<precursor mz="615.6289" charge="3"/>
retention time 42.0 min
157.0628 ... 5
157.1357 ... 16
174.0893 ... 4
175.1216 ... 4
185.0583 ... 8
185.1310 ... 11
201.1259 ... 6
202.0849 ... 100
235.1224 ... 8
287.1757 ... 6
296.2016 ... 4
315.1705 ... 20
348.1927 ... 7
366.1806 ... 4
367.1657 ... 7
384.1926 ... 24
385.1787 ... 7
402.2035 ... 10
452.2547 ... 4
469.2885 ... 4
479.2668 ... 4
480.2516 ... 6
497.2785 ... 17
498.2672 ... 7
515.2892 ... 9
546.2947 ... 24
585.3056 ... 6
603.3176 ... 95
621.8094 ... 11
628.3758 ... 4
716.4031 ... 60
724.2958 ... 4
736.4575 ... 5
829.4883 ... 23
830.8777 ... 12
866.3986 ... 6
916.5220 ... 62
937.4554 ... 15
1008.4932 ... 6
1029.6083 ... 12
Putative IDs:
1. LASDSEPHAPELYMER - very likely
Calculated mass: 1843.8411 Da | Error: +12.9 ppm | Matched intensity: 13% | From protein: 3'-5' exonuclease (CKN69_08465, A0A5F0MEL2) | Organism: Carnobacterium divergens | Precursor neutral mass: 1843.865 Da
Peak labels: {"y1": 175.1216, "y7": 937.4554, "y8": 1008.4932, "y10²⁺": 621.8094, "y14²⁺": 830.8777, "y15²⁺": 866.3986, "b2": 185.1310, "a2": 157.1357}
Probably co-isolated: SNISLIGPTGSGK, 2+, precursor 615.85. Ions: b2 202.0849, b3 315.1705, y4 348.1927, b4 402.2035, b5 515.2892, y6 546.2947, y7 603.3176, b6 628.3758, y8 716.4031, y9 829.4883, y10 916.5220, y11 1029.6083

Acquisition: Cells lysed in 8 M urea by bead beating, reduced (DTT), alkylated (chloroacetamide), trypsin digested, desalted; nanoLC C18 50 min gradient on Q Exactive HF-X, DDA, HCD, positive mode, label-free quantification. Proteins were cut into peptides with trypsin. Instrument: Q Exactive HF-X; fragmentation: HCD.